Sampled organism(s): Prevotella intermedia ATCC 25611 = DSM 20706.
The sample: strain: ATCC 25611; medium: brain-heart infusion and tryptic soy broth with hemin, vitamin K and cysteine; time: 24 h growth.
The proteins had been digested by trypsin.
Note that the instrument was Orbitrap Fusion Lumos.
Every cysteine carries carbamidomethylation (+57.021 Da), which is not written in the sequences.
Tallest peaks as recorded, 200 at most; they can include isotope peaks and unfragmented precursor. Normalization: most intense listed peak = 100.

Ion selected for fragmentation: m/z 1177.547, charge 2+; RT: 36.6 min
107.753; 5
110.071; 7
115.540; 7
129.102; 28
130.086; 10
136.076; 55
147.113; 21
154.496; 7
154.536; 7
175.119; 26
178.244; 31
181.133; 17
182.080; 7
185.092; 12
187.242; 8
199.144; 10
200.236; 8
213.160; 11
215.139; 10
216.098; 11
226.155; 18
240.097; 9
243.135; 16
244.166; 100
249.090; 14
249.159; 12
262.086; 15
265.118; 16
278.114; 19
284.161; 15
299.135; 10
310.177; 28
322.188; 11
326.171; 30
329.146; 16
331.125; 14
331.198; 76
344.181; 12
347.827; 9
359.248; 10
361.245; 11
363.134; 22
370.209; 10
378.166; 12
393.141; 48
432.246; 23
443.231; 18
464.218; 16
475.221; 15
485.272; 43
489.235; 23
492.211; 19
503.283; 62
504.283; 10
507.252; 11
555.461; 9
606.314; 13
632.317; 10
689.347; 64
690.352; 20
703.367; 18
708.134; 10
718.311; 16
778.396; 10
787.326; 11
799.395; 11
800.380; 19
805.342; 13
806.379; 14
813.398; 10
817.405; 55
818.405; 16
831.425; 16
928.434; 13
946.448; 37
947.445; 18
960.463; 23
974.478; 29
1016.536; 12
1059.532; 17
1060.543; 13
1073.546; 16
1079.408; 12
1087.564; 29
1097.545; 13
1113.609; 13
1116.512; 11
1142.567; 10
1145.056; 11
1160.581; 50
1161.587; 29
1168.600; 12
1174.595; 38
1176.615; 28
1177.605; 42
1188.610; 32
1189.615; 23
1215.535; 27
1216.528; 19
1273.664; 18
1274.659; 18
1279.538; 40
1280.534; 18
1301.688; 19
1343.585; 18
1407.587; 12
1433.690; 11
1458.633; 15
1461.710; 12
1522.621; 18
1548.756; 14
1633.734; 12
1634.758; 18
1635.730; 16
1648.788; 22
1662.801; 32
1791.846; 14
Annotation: y1-H2O (129.102), y1-NH3 (130.086), y1 (147.113), y2-H2O (226.155), y2 (244.166), b3-H2O (284.161), internal-ENS (331.125), y3 (331.198), internal-TM[+15.9949]N (363.134), y4 (432.246), y5-H2O (485.272), y5 (503.283), y5 isotope (504.283), y6 (632.317), y11 (1188.610), y11 isotope (1189.615), y12 (1301.688), y13 (1461.710), y14 (1548.756), b14 (1635.730), y15 (1662.801), y16 (1791.846)
Interpretation: LSTM[+15.9949]NENSCILLDQSEATSPK
Conf.: 99%
Lower-ranked matches: none
Formula: C95H160N26O39S2
Matched intensity: 26%
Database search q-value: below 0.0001
Protein match: Uncharacterized protein (CTM59_05620, A0A2M8TNQ5)
Position in protein: 960-980
Neutral mass: 2353.079 Da
Residues the ladder does not order: L1-N5, L11-Q14
Probable co-eluting peptide: ELTYVLTQQDMAEQGM[+15.9949]HTIK [z=2] - b2 (243.135), b3 (344.181), y3 (361.245), b5 (606.314), y14 (1633.734)